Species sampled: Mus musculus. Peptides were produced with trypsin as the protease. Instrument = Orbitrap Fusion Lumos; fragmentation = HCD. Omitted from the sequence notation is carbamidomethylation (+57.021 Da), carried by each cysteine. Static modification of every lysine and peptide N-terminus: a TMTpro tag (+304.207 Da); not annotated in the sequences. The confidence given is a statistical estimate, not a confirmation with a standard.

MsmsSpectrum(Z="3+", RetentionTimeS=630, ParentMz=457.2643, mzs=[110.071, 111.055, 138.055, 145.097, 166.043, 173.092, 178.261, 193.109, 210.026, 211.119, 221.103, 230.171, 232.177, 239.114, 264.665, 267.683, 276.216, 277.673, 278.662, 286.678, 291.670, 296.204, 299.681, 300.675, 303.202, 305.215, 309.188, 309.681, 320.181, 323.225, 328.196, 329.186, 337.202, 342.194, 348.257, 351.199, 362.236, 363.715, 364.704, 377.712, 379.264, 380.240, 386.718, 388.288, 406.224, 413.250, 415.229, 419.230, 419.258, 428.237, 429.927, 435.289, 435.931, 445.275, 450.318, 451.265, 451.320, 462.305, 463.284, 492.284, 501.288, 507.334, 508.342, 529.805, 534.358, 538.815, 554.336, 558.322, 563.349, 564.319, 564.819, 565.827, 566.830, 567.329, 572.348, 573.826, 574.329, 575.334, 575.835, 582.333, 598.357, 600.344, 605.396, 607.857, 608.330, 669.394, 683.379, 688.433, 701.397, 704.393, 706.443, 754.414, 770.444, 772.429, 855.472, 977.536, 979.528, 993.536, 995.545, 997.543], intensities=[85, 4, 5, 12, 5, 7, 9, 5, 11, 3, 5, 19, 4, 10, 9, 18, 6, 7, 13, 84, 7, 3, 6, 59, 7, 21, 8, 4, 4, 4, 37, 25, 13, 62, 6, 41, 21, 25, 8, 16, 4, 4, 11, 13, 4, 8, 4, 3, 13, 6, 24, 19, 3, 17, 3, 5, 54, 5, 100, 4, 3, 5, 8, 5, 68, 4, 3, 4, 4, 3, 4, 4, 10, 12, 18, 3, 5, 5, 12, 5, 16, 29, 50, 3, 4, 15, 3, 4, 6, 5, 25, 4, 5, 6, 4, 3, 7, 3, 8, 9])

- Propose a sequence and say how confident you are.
  1. GTHTAM(ox)K [confident]

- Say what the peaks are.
  y1 +K = 451.320; y2 +M(ox) = 598.357; y2 2+ = 299.681; y3 +A = 669.394; y4 +T = 770.444; b1 +G = 362.236; b2 +T = 463.284; b3 +H = 600.344; b3 2+ = 300.675; b4 +T = 701.397; b4 2+ = 351.199; b5 +A = 772.429; b5 2+ = 386.718; y2-CH4SO = 534.358; y2-CH4SO 2+ = 267.683; y3-CH4SO = 605.396; y4-CH4SO = 706.443; b2-H2O = 445.275; b3-H2O = 582.333; b3-H2O 2+ = 291.670; b4-H2O = 683.379; b4-H2O 2+ = 342.194; b5-H2O = 754.414; b5-H2O 2+ = 377.712; a2 = 435.289; a3 = 572.348; parent-CH4SO 3+ = 435.931; parent-H2O 3+ = 451.265; int. TA-CO = 145.097; int. TA = 173.092; int. TH-CO = 211.119; int. TH-H2O = 221.103; int. TH = 239.114; imm. H = 110.071; tag ion = 305.215

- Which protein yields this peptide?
  Electron transfer flavoprotein-ubiquinone oxidoreductase, mitochondrial (Etfdh, Q921G7), residues 398 to 404.

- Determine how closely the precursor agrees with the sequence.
  The theoretical value, m/z 457.2633, yields a relative error of +2.2 ppm.

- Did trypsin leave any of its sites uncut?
  No missed sites.